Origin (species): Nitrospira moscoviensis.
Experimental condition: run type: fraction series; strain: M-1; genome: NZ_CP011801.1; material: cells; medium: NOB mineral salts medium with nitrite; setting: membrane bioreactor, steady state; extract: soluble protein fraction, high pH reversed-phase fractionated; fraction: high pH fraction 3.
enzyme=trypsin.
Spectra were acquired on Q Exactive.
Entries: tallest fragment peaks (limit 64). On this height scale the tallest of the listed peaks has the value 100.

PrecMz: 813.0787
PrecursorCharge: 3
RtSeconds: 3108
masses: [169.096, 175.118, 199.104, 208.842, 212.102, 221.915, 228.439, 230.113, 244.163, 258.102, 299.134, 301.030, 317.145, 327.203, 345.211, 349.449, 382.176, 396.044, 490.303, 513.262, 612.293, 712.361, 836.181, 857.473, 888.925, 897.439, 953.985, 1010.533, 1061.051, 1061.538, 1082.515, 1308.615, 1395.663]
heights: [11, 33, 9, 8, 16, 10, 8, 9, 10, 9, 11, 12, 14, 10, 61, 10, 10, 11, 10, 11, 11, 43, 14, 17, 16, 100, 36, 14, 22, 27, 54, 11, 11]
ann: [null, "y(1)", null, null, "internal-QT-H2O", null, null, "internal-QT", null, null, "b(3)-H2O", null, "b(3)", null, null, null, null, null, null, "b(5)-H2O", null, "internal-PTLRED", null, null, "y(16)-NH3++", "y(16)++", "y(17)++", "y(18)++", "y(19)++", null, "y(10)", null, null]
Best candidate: TSQTLIPTLREDPGEAETVSHR
Confidence in the match: fairly confident, 90%
Error: -4.2 ppm; Backbone bonds with an ion: 6 of 21; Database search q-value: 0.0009; Observed mass: 2436.214 Da; Order not fixed by the main ion series: T1-Q3, P7-D12, P13-H21